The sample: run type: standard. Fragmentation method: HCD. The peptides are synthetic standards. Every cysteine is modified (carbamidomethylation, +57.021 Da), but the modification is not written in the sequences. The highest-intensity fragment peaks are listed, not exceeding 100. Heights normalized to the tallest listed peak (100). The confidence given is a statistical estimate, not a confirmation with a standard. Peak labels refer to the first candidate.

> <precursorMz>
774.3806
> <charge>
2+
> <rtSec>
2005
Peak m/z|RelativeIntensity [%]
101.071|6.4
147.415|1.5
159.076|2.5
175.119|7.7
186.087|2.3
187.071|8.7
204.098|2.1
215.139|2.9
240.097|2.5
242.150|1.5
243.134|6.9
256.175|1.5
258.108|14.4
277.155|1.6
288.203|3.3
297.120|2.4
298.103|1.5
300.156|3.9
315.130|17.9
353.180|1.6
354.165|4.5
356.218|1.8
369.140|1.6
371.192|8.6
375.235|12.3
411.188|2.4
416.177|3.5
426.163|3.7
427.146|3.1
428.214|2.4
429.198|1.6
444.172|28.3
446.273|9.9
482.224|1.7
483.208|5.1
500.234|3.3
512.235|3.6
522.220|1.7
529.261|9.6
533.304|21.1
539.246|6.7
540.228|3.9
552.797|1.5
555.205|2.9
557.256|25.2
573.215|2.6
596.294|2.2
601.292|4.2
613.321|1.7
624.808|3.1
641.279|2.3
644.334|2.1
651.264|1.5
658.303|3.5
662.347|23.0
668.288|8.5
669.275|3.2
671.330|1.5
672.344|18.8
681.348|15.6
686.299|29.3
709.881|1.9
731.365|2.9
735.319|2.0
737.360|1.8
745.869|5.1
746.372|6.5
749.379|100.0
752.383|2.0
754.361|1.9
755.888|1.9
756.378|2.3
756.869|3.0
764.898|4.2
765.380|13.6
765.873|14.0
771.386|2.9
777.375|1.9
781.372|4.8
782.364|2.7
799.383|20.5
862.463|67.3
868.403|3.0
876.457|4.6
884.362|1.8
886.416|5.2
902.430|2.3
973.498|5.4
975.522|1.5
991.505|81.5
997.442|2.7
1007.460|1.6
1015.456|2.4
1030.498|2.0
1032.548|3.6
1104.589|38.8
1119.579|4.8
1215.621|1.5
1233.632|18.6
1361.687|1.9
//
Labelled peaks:
749.38 → y7
991.51 → y9
862.46 → y8
1104.59 → y10
686.30 → b6
444.17 → b4
557.26 → b5
662.35 → y6
533.30 → y5
799.38 → b7
672.34 → y12-H2O++
1233.63 → y11
315.13 → b3
681.35 → y12++
258.11 → EQ internal
765.87 → precursor-NH3++
765.38 → precursor-H2O++
375.24 → y3
446.27 → y4
529.26 → a5
187.07 → b2
371.19 → QEL internal
668.29 → b6-H2O
175.12 → y1
243.13 → EL internal
539.25 → b5-H2O
746.37 → y13++ isotope
101.07 → imm. Q
973.50 → y9-H2O
886.42 → b8
745.87 → y13++
781.37 → b7-H2O
540.23 → b5-NH3
426.16 → b4-H2O
416.18 → a4
658.30 → a6
288.20 → y2
500.23 → EQEL internal
669.28 → b6-NH3
427.15 → b4-NH3
868.40 → b8-H2O
215.14 → EL-CO internal
731.37 → y7-H2O
771.39 → a7
782.36 → b7-NH3
997.44 → b9-H2O
159.08 → a2
240.10 → EQ-H2O internal
297.12 → b3-H2O
1015.46 → b9
644.33 → y6-H2O
1361.69 → y12
737.36 → y13-NH3++
356.22 → LEI internal
353.18 → QEL-H2O internal
298.10 → b3-NH3
552.80 → y10++
1215.62 → y11-H2O
Sequence: GEQELEISESASLR [99%]
Calculated mass: 1546.7475 Da
Precursor error: -0.5 ppm
Explained intensity: 87%
Precursor neutral mass: 1546.747 Da
Order not fixed by the main ion series: none